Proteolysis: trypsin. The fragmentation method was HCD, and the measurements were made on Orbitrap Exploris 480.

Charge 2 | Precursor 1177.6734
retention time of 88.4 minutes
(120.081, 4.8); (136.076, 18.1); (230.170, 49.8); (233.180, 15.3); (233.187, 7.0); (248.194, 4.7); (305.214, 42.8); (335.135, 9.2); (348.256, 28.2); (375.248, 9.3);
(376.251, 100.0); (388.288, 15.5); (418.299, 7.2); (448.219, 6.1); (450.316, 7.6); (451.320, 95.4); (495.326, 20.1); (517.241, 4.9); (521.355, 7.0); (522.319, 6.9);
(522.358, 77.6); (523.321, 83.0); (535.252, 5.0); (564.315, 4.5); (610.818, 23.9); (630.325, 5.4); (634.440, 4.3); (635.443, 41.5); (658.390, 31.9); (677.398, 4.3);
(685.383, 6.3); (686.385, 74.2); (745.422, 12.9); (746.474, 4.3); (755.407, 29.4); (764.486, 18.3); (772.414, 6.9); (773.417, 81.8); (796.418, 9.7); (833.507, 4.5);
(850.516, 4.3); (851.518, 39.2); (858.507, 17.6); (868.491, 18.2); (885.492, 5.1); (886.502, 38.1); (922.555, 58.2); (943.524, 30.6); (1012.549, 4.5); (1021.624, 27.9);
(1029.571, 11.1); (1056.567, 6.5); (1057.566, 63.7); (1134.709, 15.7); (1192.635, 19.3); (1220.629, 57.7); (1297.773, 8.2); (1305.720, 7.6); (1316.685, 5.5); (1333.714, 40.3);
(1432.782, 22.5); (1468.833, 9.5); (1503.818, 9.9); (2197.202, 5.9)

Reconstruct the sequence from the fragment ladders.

For the precursor at m/z 1177.6734 in charge state 2+, the neutral mass is 2353.332 Da.

With water plus a proton (19.018) as the starting point, the y ladder from the C-terminus reads:
y1 451.320: +432.302 = K(+304.21)
y2 522.358: +71.038 = A
y3 635.443: +113.085 = L/I
y4 764.486: +129.043 = E
y5 851.518: +87.032 = S
y6 922.555: +71.037 = A
y7 1021.624: +99.069 = V
y8 1134.709: +113.085 = L/I
y9 1297.773: +163.064 = Y
y11 1468.833: +171.060 = tentatively G + N, order unknown
Last y ion to whole peptide (MH+): 885.51 = an unassigned stretch

The b series goes from the N-terminus, and its starting value is a proton (1.007):
b1 376.251: +375.244 = A with the terminal +304.21
b2 523.321: +147.070 = F
b3 686.385: +163.064 = Y
b4 773.417: +87.032 = S
b5 886.502: +113.085 = L/I
b6 943.524: +57.022 = G
b7 1057.566: +114.042 = N
b8 1220.629: +163.063 = Y
b9 1333.714: +113.085 = L/I
b10 1432.782: +99.068 = V
b11 1503.818: +71.036 = A

Match = [+304.2071]-AFYSLGNYLVASEIAK[+304.2071], mass (calc.) = 2353.318 Da. Note that the steps do not separate L from I.

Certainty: almost certain
Fragment annotation: {"imm(F)": 120.081, "imm(Y)": 136.076, "whole tag": 305.214, "internal GNY": 335.135, "a1": 348.256, "b1": 376.251, "internal LGNY": 448.219, "y1": 451.320, "a2": 495.326, "y2": 522.358, "b2": 523.321, "y3": 635.443, "a3": 658.390, "b3": 686.385, "a4": 745.422, "y4-H2O": 746.474, "b4-H2O": 755.407, "y4": 764.486, "b4": 773.417, "y5-H2O": 833.507, "y5": 851.518, "a5": 858.507, "b5-H2O": 868.491, "b5": 886.502, "y6": 922.555, "b6": 943.524, "y7": 1021.624, "a7": 1029.571, "b7": 1057.566, "y8": 1134.709, "a8": 1192.635, "b8": 1220.629, "y9": 1297.773, "a9": 1305.720, "b9-NH3": 1316.685, "b9": 1333.714, "b10": 1432.782, "y11": 1468.833, "b11": 1503.818}